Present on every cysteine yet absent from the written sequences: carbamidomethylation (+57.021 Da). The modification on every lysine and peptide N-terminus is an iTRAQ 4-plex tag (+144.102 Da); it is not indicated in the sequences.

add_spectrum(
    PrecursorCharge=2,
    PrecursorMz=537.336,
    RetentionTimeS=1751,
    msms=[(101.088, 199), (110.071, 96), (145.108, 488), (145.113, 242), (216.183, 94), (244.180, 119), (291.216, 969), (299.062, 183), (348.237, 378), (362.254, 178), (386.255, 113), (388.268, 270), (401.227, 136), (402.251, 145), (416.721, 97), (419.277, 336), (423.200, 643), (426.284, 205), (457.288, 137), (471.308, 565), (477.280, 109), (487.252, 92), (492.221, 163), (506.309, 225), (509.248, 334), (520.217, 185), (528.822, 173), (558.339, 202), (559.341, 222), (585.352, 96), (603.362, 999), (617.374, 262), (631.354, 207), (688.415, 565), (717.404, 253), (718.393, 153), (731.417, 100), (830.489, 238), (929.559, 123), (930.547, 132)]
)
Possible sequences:
- VLNPSGAK: 90%
Molecular formula: C42[13C]6H84N12[15N]2O13
Matched intensity: 42%
Cleavages seen: 7 of 7
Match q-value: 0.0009
Source protein: Filamin-C (FLNC, Q14315)
Location: 1292-1299
Organism: Homo sapiens
Observed mass: 1072.657 Da
Stretches of unproven order: none
Labelled peaks: 216.183 a1 | 244.180 b1 | 291.216 y1 | 362.254 y2 | 402.251 y3-17 | 419.277 y3 | 471.308 b3 | 506.309 y4 | 528.822 prec-17^2+ | 585.352 y5-18 | 603.362 y5 | 717.404 y6 | 830.489 y7

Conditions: Biological source: Homo sapiens. Conditions of this sample: material: brain vessel tissue; groups in itraq mix: control and three intracranial aneurysm subgroups (pooled). Digestion protease: trypsin. The peptide ions were fragmented by HCD; the mass spectrometer was LTQ Orbitrap.